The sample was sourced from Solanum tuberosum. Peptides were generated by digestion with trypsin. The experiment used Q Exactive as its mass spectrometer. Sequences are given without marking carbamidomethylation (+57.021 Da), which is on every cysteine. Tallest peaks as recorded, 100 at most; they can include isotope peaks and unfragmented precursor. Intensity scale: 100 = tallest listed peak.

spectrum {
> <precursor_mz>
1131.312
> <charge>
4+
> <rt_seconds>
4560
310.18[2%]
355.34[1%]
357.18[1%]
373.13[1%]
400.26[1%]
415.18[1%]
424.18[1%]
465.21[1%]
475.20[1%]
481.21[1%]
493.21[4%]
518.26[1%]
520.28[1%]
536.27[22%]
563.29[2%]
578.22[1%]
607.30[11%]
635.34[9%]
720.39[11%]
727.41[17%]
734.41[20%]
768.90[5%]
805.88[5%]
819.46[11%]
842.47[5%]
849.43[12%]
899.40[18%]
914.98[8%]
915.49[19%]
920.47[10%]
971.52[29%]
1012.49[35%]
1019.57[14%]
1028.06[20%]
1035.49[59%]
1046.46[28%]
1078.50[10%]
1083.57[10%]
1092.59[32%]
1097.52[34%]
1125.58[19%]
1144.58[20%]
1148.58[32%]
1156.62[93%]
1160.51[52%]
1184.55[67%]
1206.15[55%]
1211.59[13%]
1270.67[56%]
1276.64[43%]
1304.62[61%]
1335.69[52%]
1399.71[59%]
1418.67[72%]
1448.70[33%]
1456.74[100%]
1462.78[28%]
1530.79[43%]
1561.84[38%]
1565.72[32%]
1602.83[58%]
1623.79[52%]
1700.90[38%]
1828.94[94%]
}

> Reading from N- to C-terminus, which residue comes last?
Lysine, i.e. K.

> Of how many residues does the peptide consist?
Residues: 39.

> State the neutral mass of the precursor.
4521.219 Da, i.e. (m/z − 1.00728) × 4.

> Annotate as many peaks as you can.
y3 +RPK (400.26) | y6 +PTE (727.41) | y8 +ST (915.49) | y10 +TQ (1144.58) | y11 +C (1304.62) | y13 +LL (1530.79) | y15 +VA (1700.90) | y16 +Q (1828.94) | y16²⁺ (914.98) | y17²⁺ +I (971.52) | y18²⁺ +L (1028.06) | y20²⁺ +EQ (1156.62) | y21²⁺ +V (1206.15) | y22²⁺ +E (1270.67) | y24²⁺ +EE (1399.71) | y25²⁺ +N (1456.74) | y28²⁺ +GNY (1623.79) | b5 (635.34) | b6 +V (734.41) | b7 +D (849.43) | b8 +A (920.47) | b9 +D (1035.49) | b9²⁺ (518.26) | b10 +L (1148.58) | b11 +Q (1276.64) | b14²⁺ +GNY (805.88) | y19-NH3²⁺ (1083.57) | int. DLQ (357.18) | int. DADL (415.18)

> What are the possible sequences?
KYETLVDADLQGNYNEEEVEQLIQVALLCTQSTPTERPK
Estimated confidence: 0.99
Could also be: none in contention